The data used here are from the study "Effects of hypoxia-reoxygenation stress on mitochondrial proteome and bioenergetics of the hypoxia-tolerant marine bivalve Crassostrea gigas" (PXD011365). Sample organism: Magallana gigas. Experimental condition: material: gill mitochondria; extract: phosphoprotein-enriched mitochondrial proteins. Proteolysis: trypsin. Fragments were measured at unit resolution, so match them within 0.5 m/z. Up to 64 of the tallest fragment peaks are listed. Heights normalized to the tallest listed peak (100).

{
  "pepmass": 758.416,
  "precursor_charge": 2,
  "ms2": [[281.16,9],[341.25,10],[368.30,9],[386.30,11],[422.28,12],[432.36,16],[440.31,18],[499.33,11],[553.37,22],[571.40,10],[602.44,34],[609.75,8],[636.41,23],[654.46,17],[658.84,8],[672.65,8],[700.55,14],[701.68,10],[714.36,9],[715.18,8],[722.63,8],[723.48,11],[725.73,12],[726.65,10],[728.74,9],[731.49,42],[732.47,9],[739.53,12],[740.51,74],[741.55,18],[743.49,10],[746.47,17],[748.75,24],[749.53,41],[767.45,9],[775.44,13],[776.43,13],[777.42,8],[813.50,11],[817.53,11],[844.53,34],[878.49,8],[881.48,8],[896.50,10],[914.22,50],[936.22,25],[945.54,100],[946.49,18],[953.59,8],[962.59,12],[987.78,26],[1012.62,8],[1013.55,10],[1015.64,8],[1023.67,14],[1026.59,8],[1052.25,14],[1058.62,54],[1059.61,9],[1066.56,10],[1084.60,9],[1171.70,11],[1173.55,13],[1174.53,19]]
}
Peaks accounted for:
m/z 432.36: y4
m/z 440.31: b5-H2O
m/z 553.37: b6-H2O
m/z 571.40: b6
m/z 602.44: y6
m/z 654.46: b7-H2O
m/z 714.36: y7-NH3
m/z 731.49: y7
m/z 732.47: y7 M+1
m/z 749.53: precursor-H2O^2
m/z 767.45: b8-H2O
m/z 844.53: y8
m/z 896.50: b9-H2O
m/z 945.54: y9
m/z 946.49: y9 M+1
m/z 953.59: b10-H2O
m/z 1058.62: y10
m/z 1059.61: y10 M+1
m/z 1066.56: b11-H2O
m/z 1084.60: b11
m/z 1171.70: y11
ID: EGGTLLTIEGIDLGK (99%)
Molecular formula: C66H114N16O24
Theoretical neutral mass: 1514.8192 Da
Matched intensity: 44%
Observed mass: 1514.817 Da
Stretches of unproven order: E1-T4, G10-I11, D12-K15